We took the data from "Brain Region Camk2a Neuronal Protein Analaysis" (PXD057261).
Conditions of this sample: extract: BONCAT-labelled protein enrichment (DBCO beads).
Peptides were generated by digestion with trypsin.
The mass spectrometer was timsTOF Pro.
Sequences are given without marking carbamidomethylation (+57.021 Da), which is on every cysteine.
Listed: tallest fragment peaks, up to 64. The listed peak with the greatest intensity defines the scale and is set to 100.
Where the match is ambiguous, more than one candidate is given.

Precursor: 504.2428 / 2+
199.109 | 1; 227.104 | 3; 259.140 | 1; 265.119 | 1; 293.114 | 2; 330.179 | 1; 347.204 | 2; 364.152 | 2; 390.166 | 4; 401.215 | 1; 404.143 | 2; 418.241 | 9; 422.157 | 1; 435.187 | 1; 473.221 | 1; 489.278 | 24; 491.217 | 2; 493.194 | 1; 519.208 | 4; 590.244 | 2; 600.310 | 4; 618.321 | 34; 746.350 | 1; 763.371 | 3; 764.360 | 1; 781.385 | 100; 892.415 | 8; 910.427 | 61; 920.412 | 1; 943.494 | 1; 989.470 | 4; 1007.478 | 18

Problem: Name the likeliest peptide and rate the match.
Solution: PEYEAAATR
Probability correct: 0.99

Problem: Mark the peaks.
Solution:
ion	m/z
a2	199.109
b2	227.104
y2-NH3	259.140
internal-EY-CO	265.119
internal-EY	293.114
y3-NH3	330.179
y3	347.204
internal-YEA	364.152
b3	390.166
y4-NH3	401.215
internal-EYE-H2O	404.143
y4	418.241
internal-EYE	422.157
internal-YEAA	435.187
y5	489.278
a4	491.217
internal-EYEA	493.194
b4	519.208
b5	590.244
y6-H2O	600.310
y6	618.321
y7-H2O	763.371
y7-NH3	764.360
y7	781.385
y8-H2O	892.415
y8	910.427
precursor	1007.478

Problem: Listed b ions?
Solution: b2, b3, b4 and b5.

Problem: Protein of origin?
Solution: Protein disulfide-isomerase A3 (Pdia3, P27773), residues 65 to 73.